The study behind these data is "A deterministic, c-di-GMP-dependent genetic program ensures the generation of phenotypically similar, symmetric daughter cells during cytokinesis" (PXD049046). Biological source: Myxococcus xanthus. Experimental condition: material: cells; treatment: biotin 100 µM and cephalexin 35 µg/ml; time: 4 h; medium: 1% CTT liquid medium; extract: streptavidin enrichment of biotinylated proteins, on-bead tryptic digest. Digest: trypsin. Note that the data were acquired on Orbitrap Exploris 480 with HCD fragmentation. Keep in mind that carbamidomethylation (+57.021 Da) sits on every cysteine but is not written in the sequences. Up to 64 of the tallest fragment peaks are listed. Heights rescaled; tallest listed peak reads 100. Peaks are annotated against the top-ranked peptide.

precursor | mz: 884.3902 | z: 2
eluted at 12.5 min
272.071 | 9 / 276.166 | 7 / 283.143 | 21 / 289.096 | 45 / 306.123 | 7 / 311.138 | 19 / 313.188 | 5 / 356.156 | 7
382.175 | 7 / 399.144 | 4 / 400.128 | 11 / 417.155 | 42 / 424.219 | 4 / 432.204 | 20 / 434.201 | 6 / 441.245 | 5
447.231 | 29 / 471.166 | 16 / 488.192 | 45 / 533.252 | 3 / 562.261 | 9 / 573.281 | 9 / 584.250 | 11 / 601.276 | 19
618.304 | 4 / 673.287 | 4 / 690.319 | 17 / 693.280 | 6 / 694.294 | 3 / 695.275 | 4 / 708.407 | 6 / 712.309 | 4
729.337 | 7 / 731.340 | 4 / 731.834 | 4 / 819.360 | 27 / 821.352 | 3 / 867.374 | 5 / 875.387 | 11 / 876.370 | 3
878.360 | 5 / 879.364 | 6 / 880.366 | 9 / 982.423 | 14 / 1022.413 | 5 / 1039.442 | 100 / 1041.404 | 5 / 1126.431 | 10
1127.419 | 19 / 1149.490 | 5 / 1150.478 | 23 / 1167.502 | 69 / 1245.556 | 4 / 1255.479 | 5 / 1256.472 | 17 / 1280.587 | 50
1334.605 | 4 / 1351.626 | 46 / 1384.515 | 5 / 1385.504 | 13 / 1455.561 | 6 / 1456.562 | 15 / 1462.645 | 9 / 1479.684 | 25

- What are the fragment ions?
  276.166 [y2] | 447.231 [y4] | 562.261 [y5] | 690.319 [y6] | 819.360 [y7] | 982.423 [y8] | 1039.442 [y9] | 1167.502 [y10] | 584.250 [y10²⁺] | 1280.587 [y11] | 1351.626 [y12] | 1479.684 [y13] | 289.096 [b2] | 417.155 [b3] | 488.192 [b4] | 601.276 [b5] | 729.337 [b6] | 673.287 [y6-NH3] | 1022.413 [y9-NH3] | 1149.490 [y10-H2O] | 1150.478 [y10-NH3] | 1334.605 [y12-NH3] | 1462.645 [y13-NH3] | 731.340 [y13-H2O²⁺] | 731.834 [y13-NH3²⁺] | 272.071 [b2-NH3] | 399.144 [b3-H2O] | 400.128 [b3-NH3] | 471.166 [b4-NH3] | 712.309 [b6-NH3] | 573.281 [a5] | 875.387 [prec-H2O²⁺] | 313.188 [int(QAL)] | 441.245 [int(QQAL)]

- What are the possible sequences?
  CQQALQGYEQDGNTR (99%)
Likely interfering peptide: FYAEESCGQCTPCR (2+), giving 311.138 [b2] | 382.175 [b3] | 432.204 [y3] | 533.252 [y4] | 693.280 [y5] | 878.360 [y7]